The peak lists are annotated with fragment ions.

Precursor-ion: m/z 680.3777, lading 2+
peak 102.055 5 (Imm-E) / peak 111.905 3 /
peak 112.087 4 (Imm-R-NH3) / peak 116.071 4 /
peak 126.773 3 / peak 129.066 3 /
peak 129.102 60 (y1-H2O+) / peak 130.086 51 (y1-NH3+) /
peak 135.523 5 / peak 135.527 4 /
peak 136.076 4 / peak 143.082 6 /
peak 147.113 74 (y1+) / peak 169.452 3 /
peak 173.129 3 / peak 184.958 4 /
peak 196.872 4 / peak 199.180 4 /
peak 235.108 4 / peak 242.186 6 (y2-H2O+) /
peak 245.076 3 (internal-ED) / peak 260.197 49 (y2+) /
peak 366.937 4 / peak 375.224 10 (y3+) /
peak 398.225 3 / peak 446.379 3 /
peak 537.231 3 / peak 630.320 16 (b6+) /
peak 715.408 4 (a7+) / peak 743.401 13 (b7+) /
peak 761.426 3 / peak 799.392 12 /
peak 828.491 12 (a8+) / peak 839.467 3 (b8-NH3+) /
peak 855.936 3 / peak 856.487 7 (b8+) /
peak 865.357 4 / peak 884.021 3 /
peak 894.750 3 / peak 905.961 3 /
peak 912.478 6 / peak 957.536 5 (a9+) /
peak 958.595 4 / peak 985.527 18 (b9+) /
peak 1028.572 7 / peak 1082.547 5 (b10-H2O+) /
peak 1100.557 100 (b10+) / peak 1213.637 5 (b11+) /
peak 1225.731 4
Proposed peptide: STIGRDLIEDLK (confidence 98%)
PTMs: none | Mass error: +0.2 ppm | Share of listed intensity explained: 79% | Residues whose order the peaks leave open: S1-D6

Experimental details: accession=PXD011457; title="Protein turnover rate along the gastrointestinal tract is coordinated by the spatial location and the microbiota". organism=Mus musculus. The sample: fraction: SAX fraction pH 3. Protease: trypsin. MS/MS fragmentation: HCD.